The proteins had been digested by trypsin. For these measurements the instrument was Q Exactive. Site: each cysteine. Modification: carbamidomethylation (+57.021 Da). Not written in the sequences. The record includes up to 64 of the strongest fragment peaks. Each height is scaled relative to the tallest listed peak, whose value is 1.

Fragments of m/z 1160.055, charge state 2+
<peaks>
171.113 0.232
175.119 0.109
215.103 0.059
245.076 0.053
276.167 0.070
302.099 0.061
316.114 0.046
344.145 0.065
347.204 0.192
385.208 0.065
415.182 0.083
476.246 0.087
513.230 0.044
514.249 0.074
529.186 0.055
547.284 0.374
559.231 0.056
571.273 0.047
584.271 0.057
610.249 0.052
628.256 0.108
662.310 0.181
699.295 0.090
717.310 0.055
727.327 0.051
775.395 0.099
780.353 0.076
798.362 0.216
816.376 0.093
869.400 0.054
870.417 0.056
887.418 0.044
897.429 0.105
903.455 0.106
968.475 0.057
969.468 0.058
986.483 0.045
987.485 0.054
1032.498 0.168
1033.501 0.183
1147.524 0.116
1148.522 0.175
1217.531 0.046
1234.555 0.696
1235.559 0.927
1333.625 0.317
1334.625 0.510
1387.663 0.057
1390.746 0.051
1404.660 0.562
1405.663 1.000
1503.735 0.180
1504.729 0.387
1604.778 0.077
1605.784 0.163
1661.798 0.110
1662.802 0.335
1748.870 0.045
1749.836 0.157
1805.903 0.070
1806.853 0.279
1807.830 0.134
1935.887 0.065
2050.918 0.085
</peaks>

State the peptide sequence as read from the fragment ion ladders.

For precursor m/z 1160.055 and charge 2+: neutral mass 2318.095 Da.

Here is the y series, read from the C-terminus and starting from water plus a proton (19.018):
y1 175.119: +156.101 = R
y2 276.167: +101.048 = T
y3 347.204: +71.037 = A
y4 476.246: +129.042 = E
y5 547.284: +71.038 = A
y6 662.310: +115.026 = D
y7 775.395: +113.085 = L/I
y8 903.455: +128.060 = Q
y9 1032.498: +129.043 = E
y10 1147.524: +115.026 = D
y11 1234.555: +87.031 = S
y12 1333.625: +99.070 = V
y13 1404.660: +71.035 = A
y14 1503.735: +99.075 = V
y15 1604.778: +101.043 = T
y16 1661.798: +57.020 = G
From the last y ion to the intact peptide (MH+): 657.30 = an unassigned stretch

b ions read from the N-terminal end; the starting point is a proton (1.007):
b2 171.113: +170.106 = a mass that would fit A + V, or G + L/I
b4 385.208: +214.095 = a mass that would fit D + V
b5 514.249: +129.041 = E
b6 571.273: +57.024 = G
b? 816.376: +245.103 = a mass that would fit M + N
b? 986.483: +170.107 = a mass that would fit A + V, or G + L/I

Across the two ladders, b 571.273 to the complement of y 1661.798: 87.04 = S

From these steps alone: [gap 170.106][gap 214.095]EGSGTVAVSDEQLDAEATR. Mass does not tell L from I, so L stands for either.

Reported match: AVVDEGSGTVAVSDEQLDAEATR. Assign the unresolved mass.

170.106 = AV (calculated 170.106)
214.095 = VD (calculated 214.095)
The peptide's calculated mass is 2318.087 Da.

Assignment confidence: 99%
Marked peaks: 171.113 [b2]; 175.119 [y1]; 215.103 [internal-VD]; 245.076 [internal-DE]; 276.167 [y2]; 302.099 [internal-DEG]; 316.114 [internal-DAE]; 344.145 [internal-VDE]; 347.204 [y3]; 385.208 [b4]; 476.246 [y4]; 514.249 [b5]; 547.284 [y5]; 571.273 [b6]; 662.310 [y6]; 775.395 [y7]; 798.362 [b9-H2O]; 816.376 [b9]; 897.429 [b10-H2O]; 903.455 [y8]; 968.475 [b11-H2O]; 986.483 [b11]; 987.485 [b11 M+1]; 1032.498 [y9]; 1033.501 [y9 M+1]; 1147.524 [y10]; 1217.531 [y11-NH3]; 1234.555 [y11]; 1235.559 [y11 M+1]; 1333.625 [y12]; 1334.625 [y12 M+1]; 1404.660 [y13]; 1503.735 [y14]; 1604.778 [y15]; 1661.798 [y16]